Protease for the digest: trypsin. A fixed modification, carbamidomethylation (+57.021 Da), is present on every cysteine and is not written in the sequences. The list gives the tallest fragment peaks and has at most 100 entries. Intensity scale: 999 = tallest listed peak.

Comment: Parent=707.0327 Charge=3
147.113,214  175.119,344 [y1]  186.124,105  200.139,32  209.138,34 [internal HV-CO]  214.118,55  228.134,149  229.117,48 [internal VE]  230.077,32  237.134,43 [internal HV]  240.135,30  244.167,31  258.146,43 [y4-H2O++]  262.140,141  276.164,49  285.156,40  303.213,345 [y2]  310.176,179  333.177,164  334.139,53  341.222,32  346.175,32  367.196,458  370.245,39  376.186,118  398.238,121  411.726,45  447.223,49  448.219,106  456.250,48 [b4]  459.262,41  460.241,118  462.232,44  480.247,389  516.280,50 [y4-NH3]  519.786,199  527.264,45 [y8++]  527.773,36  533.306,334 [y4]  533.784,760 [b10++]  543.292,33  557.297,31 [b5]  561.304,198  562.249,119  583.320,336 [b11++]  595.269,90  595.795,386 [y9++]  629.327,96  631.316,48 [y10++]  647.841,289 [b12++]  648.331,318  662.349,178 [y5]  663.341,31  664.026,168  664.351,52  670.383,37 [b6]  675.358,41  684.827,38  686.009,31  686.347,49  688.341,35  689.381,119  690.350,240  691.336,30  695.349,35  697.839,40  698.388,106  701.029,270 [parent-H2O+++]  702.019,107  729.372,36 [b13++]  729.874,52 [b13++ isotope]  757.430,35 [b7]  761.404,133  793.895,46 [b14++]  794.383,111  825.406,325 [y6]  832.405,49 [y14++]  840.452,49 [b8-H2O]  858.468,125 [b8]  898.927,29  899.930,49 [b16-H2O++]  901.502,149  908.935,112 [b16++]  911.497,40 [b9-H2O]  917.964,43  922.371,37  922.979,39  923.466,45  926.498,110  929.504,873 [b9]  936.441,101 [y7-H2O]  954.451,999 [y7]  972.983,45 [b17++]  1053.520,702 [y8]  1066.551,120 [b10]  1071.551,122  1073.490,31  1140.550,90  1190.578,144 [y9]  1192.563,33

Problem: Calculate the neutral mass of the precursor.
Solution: Taking the proton mass 1.00728 off the m/z and then multiplying by 3 gives 2118.076 Da.

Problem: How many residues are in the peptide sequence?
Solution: Its length is 18 residues.

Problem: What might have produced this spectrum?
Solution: ERGITISTAHVEYETEKR 0.99

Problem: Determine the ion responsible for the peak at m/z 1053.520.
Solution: m/z 1053.520 is identified as y8, representing the last 8 residues (VEYETEKR), charge 1+.